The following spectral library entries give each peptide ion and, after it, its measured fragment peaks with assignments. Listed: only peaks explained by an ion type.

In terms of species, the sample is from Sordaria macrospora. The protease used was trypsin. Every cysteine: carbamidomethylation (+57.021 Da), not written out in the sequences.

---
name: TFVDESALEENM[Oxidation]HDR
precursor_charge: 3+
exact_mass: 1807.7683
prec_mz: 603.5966
MZ: [221.128, 249.124, 946.373, 1059.447, 175.118, 753.323, 245.077, 688.281, 185.128, 817.326, 215.102, 157.133, 1217.506, 314.097, 403.147, 290.146, 332.108, 217.081, 624.283, 1218.524, 1130.490, 199.072, 187.107]
abundance: [1.00, 0.31, 0.19, 0.16, 0.13, 0.11, 0.08, 0.08, 0.07, 0.07, 0.07, 0.07, 0.07, 0.07, 0.05, 0.04, 0.03, 0.03, 0.03, 0.03, 0.03, 0.02, 0.02]
assignment: ["a2", "b2", "y7", "y8", "y1", "y6-CH4SO", "DE internal", "y5", "AL internal", "y6", "VD internal", "AL-CO internal", "y10", "DES-H2O internal", "DESA internal", "y2", "DES internal", "ES internal", "y5-CH4SO", "b11-NH3", "y9", "ES-H2O internal", "VD-CO internal"]
Probability correct: 98%

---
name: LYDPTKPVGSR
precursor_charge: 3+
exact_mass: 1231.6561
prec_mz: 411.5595
MZ: [515.293, 86.095, 136.075, 421.247, 249.160, 956.512, 643.389, 744.437, 230.150, 841.488, 199.108, 327.202, 314.134, 319.171, 560.292, 171.112, 322.197, 418.241, 277.154, 185.092, 258.150, 251.104, 279.098, 175.119, 213.086, 212.139, 392.183, 498.267, 470.248, 296.123, 469.757, 497.281, 372.719, 313.684, 309.191]
abundance: [1.00, 0.47, 0.47, 0.42, 0.35, 0.19, 0.17, 0.13, 0.10, 0.09, 0.08, 0.07, 0.06, 0.06, 0.06, 0.06, 0.06, 0.06, 0.05, 0.05, 0.04, 0.04, 0.04, 0.04, 0.04, 0.04, 0.03, 0.03, 0.02, 0.02, 0.02, 0.02, 0.02, 0.01, 0.01]
assignment: ["y5", "imm(L/I)", "imm(Y)", "y8++", "a2", "y9", "y6", "y7", "TK internal", "y8", "PT internal", "PTK internal", "DPT internal", "y3", "y10++", "PT-CO internal", "y6++", "y4", "b2", "DP-CO internal", "y5++", "YD-CO internal", "YD internal", "y1", "DP internal", "TK-H2O internal", "b3", "y5-NH3", "y9-NH3++", "DPT-H2O internal", "y9-H2O++", "y5-H2O", "y7++", "y6-NH3++", "PTK-H2O internal"]
Probability correct: 99%